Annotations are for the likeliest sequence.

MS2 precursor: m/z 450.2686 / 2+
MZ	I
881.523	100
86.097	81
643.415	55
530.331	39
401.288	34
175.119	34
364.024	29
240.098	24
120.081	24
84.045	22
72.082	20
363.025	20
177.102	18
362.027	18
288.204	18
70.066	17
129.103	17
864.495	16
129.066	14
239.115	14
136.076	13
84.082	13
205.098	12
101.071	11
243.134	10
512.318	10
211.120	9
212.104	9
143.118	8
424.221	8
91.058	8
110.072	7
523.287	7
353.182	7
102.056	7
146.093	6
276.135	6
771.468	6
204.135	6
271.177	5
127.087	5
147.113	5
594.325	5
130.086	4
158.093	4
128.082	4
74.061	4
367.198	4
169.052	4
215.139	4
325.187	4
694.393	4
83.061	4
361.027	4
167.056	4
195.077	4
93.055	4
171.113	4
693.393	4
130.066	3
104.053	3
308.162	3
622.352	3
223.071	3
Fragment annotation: y1 = 175.119; y2 = 288.204; y3 = 401.288; y4 = 530.331; y5 = 643.415; y6 = 771.468; y1-NH3 = 158.093; y2-NH3 = 271.177; y4-H2O = 512.318; b2-H2O = 239.115; b2-NH3 = 240.098; b3-NH3 = 353.182; b5-H2O = 594.325; a1 = 101.071; immonium E-H2O = 84.045; immonium L/I = 86.097; immonium E = 102.056
Candidate: QQLELLR (about even); or QQLEILR (about even)
Precursor neutral mass: 898.523 Da

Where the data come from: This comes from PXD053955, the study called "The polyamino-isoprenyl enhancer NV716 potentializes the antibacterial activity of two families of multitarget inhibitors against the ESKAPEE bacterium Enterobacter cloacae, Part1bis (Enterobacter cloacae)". The sample was taken from Enterobacter cloacae. Proteolysis was carried out with trypsin. The spectra were recorded on Q Exactive Plus. Where isotope peaks gave a fragment's charge, it was converted to its singly charged m/z.